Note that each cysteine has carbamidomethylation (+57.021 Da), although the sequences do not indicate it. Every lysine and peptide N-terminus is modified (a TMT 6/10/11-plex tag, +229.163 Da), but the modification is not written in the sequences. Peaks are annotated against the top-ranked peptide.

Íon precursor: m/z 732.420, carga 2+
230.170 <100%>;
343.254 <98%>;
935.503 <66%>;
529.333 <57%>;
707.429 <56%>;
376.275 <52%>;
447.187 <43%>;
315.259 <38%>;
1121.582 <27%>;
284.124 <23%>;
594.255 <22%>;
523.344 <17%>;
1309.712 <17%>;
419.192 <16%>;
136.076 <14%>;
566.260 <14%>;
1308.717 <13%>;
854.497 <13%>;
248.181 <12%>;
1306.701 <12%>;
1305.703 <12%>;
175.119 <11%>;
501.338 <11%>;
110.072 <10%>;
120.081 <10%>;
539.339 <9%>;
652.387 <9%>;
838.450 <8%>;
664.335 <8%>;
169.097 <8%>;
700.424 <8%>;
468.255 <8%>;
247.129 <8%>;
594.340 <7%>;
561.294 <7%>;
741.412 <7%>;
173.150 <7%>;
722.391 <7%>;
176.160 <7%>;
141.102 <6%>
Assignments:
230.170 → tag ion
343.254 → b1+
935.503 → y6+
529.333 → b2+
376.275 → y1+
315.259 → a1+
1121.582 → y7+
284.124 → internal PGE
523.344 → y2+
501.338 → a2+
120.081 → imm(F)
652.387 → y3+
838.450 → y5+
468.255 → y6++
561.294 → y7++
Best match: IWPGEEFK (99%)
Formula: C65[13C]8H108N12[15N]2O17 | Explained intensity: 61% | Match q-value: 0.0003 | Measured neutral mass: 1462.825 Da | Residues whose order the peaks leave open: G4-E5

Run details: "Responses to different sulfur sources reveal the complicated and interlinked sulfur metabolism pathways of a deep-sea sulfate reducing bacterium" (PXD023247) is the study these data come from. Sampled organism(s): Oceanidesulfovibrio marinus. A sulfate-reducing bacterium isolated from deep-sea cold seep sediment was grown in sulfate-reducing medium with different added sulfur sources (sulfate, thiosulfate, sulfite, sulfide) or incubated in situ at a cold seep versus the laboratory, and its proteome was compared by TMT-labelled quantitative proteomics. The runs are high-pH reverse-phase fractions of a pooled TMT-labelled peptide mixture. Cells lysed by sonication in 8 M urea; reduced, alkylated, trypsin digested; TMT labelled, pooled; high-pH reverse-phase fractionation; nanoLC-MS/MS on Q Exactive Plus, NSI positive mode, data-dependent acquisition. Experimental condition: run type: fraction series; strain: CS1; material: cells. The protease here was trypsin. Acquisition: HCD on Q Exactive Plus.